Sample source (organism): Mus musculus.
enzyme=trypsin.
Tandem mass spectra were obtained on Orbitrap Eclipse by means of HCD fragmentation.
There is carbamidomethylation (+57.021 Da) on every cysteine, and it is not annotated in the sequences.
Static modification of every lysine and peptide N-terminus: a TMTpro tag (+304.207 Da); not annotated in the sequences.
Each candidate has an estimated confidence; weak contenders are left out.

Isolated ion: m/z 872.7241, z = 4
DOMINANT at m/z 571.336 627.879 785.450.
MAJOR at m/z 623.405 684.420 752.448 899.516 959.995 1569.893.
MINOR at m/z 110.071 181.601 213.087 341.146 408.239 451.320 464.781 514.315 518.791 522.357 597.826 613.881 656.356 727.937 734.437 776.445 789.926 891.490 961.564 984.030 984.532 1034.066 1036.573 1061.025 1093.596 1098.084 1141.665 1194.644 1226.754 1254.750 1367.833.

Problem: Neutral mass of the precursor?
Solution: That works out to 3486.867 Da: (m/z − 1.00728) × 4.

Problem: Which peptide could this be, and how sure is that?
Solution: RPQELVNLLSDPDQGVEVTGHFETAK
P(correct): 99%

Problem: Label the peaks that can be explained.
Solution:
mz,ion
451.320,y1
522.357,y2
623.405,y3
752.448,y4
899.516,y5
1036.573,y6
518.791,y6++
1093.596,y7
1194.644,y8
597.826,y8++
789.926,y12++
959.995,y15++
1061.025,y17++
408.239,b4++
464.781,b5++
514.315,b6++
1141.665,b7
571.336,b7++
1254.750,b8
627.879,b8++
1367.833,b9
684.420,b9++
727.937,b10++
1569.893,b11
785.450,b11++
891.490,b13++
984.030,b15++
1098.084,b17++
734.437,y4-H2O
776.445,b11-H2O++
1226.754,a8
213.087,int(DP)
341.146,int(PDQ)
110.071,immonium H
984.532,b15++ 13C

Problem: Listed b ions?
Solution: b4, b5, b6, b7, b8, b9, b10, b11, b13, b15 and b17.

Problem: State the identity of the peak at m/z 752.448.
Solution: m/z 752.448, ion y4, the last 4 residues (ETAK), charge 1+.